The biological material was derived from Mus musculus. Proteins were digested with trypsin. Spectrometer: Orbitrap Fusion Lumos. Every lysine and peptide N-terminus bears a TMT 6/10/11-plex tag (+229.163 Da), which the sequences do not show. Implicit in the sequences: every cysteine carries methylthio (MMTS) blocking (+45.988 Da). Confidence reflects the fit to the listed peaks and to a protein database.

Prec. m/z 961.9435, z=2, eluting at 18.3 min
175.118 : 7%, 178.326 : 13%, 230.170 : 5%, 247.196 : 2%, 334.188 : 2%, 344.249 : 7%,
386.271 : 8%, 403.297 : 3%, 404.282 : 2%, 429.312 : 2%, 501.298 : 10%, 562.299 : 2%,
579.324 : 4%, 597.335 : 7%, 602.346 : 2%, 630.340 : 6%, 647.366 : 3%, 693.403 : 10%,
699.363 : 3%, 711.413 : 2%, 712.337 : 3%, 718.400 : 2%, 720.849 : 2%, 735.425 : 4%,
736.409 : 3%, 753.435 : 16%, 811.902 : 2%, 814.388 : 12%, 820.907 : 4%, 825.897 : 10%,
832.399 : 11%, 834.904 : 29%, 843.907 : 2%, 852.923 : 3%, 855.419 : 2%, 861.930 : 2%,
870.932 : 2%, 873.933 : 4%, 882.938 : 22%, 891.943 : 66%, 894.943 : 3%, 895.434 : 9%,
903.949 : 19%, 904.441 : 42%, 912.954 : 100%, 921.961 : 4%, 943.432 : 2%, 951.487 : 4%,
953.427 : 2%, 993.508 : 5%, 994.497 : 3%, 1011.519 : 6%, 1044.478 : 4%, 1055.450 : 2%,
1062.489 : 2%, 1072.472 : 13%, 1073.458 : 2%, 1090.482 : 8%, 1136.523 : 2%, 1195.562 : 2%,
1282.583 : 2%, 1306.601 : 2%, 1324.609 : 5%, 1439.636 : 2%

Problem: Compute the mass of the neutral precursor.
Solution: 1921.872 Da, i.e. (m/z − 1.00728) × 2.

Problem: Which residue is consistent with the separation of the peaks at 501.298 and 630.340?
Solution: The gap is 129.042, which matches glutamate (E), residue mass 129.043.

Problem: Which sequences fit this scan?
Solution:
- RDES(+79.97)DEEPPRVER [99%]

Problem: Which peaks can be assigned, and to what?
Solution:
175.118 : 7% y1+, 178.326 : 13% none, 230.170 : 5% tag ion, 247.196 : 2% none, 334.188 : 2% none, 344.249 : 7% none,
386.271 : 8% b1+, 403.297 : 3% none, 404.282 : 2% none, 429.312 : 2% none, 501.298 : 10% b2+, 562.299 : 2% none,
579.324 : 4% PPRVE internal, 597.335 : 7% none, 602.346 : 2% a3+, 630.340 : 6% b3+, 647.366 : 3% none, 693.403 : 10% none,
699.363 : 3% b4-H3PO4+, 711.413 : 2% none, 712.337 : 3% none, 718.400 : 2% none, 720.849 : 2% none, 735.425 : 4% y6-H2O+,
736.409 : 3% y6-NH3+, 753.435 : 16% y6+, 811.902 : 2% none, 814.388 : 12% b5-H3PO4+, 820.907 : 4% none, 825.897 : 10% b12-H3PO4++,
832.399 : 11% none, 834.904 : 29% none, 843.907 : 2% none, 852.923 : 3% none, 855.419 : 2% none, 861.930 : 2% none,
870.932 : 2% none, 873.933 : 4% none, 882.938 : 22% none, 891.943 : 66% none, 894.943 : 3% none, 895.434 : 9% none,
903.949 : 19% none, 904.441 : 42% none, 912.954 : 100% p-H3PO4++, 921.961 : 4% none, 943.432 : 2% b6-H3PO4+, 951.487 : 4% none,
953.427 : 2% p-NH3++, 993.508 : 5% y8-H2O+, 994.497 : 3% y8-NH3+, 1011.519 : 6% y8+, 1044.478 : 4% none, 1055.450 : 2% none,
1062.489 : 2% none, 1072.472 : 13% b7-H3PO4+, 1073.458 : 2% none, 1090.482 : 8% none, 1136.523 : 2% none, 1195.562 : 2% y10-H3PO4+,
1282.583 : 2% none, 1306.601 : 2% none, 1324.609 : 5% y11-H3PO4+, 1439.636 : 2% y12-H3PO4+